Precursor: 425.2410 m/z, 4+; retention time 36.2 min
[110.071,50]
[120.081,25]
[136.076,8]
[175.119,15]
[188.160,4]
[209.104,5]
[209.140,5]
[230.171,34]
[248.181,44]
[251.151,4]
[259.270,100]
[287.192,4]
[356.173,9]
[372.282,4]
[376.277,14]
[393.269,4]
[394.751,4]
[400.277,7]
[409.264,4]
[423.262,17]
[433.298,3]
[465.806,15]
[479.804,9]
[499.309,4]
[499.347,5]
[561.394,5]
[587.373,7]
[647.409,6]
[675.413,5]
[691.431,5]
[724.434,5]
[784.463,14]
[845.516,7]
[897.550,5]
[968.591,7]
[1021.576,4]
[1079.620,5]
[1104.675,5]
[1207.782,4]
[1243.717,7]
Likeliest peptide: FAHVFQAIHK(tmt)DR [very high]
PTMs: a TMT 6/10/11-plex tag on K10 | Formula: C76[13C]4H121N22[15N]O18 | Error: -0.9 ppm | Intensity explained: 36% | Backbone bonds with an ion: 7 of 11 | Organism: Bacillus subtilis | Observed mass: 1696.935 Da
What each peak is: 110.071 [imm(H)]; 230.171 [tag ion]; 120.081 [imm(F)]; 175.119 [y1]; 784.463 [y4]; 356.173 [b3]; 968.591 [y6]; 1243.717 [y8]; 647.409 [y3]; 897.550 [y5]; 1079.620 [y7-17]

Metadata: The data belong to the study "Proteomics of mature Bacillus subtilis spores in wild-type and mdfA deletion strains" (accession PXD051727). Taxonomy: Bacillus subtilis PY79. Experimental condition: strain: PY79; material: mature spores; extract: high pH reversed-phase peptide fraction; fraction: 7. Proteolysis: trypsin. Recorded on Orbitrap Fusion.